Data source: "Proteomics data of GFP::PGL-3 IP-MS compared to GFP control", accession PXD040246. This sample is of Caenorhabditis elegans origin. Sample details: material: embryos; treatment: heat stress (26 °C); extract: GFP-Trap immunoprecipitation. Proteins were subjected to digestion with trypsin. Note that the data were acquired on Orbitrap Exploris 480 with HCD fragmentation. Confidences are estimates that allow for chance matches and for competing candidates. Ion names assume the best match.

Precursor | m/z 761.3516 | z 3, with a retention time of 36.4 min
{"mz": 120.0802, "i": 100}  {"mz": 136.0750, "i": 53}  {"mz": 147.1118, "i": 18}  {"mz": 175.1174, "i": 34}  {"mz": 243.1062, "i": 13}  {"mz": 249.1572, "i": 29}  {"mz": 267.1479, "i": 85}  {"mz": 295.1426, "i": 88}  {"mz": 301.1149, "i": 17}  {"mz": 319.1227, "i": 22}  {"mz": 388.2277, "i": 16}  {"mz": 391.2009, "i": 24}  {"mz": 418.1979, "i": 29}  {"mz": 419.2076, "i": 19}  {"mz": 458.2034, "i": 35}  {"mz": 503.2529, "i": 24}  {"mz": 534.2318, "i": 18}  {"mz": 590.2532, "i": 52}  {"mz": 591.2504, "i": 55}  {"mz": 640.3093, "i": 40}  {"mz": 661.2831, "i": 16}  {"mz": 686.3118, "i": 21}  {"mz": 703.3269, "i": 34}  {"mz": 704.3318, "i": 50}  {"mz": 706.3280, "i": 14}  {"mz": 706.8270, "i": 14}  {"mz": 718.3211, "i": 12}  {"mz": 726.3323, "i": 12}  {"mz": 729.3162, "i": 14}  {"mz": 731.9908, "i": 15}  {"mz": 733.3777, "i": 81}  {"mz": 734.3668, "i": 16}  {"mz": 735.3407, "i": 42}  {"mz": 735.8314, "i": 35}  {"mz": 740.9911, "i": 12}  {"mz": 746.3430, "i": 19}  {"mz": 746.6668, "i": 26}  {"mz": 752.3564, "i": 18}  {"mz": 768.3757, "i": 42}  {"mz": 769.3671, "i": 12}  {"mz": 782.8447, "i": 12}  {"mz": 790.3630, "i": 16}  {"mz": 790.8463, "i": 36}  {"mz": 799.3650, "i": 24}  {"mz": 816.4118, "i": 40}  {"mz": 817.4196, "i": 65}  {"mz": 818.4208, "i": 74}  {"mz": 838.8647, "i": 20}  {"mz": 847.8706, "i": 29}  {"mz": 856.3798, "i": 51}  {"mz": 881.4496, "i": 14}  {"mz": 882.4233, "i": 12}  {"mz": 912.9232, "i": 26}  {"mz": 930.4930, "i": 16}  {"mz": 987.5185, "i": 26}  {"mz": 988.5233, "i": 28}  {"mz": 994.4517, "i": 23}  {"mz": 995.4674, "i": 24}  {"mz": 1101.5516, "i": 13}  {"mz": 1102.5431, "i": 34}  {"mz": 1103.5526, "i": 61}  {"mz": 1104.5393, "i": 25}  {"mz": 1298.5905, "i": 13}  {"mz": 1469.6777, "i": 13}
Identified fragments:
175.1174 y1 +R
388.2277 y3 +VN
503.2529 y4 +D
640.3093 y5 +H
768.3757 y6 +Q
881.4496 y7 +I
1298.5905 y11
706.8270 y12^2+ +N
1469.6777 y13 +G
735.3407 y13^2+
799.3650 y14^2+ +Q
856.3798 y15^2+ +N
912.9232 y16^2+ +I
994.4517 y17^2+ +Y
295.1426 b2 +FF
458.2034 b3 +Y
726.3323 y13-18^2+
790.3630 y14-18^2+
790.8463 y14-17^2+
847.8706 y15-17^2+
267.1479 a2
243.1062 int NQ
120.0802 imm F
136.0750 imm Y
Peptide: FFYINQGNSSENIQHDVNR
Reliability: 90%
Mods: none | Elemental formula: C99H144N30O33 | Mass error: -8.0 ppm | Precursor neutral mass: 2281.033 Da